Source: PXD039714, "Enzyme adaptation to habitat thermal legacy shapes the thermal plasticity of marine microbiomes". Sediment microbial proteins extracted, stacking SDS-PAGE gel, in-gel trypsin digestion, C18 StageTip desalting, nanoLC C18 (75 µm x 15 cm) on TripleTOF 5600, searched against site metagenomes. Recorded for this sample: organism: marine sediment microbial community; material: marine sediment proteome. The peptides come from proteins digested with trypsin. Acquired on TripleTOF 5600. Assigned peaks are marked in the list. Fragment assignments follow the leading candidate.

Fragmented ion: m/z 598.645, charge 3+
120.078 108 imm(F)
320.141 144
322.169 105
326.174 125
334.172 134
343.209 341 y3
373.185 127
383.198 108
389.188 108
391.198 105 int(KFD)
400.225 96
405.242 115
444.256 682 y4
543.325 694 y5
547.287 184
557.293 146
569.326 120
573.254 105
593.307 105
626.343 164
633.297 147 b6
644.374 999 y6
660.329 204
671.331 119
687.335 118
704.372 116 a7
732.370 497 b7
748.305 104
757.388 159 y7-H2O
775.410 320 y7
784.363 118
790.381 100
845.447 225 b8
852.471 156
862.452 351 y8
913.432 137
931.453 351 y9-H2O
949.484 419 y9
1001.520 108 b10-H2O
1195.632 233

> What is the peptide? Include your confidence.
- ANKFDGVISSMTVTPAR, very strong, 99%

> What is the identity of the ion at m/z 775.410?
The signal at m/z 775.410 corresponds to y7, namely the last 7 residues (MTVTPAR), charge 1+.

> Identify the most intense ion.
At m/z 644.374: y6, corresponding to the last 6 residues (TVTPAR), charge 1+.

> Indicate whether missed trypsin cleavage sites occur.
Missed sites: 1, after K3.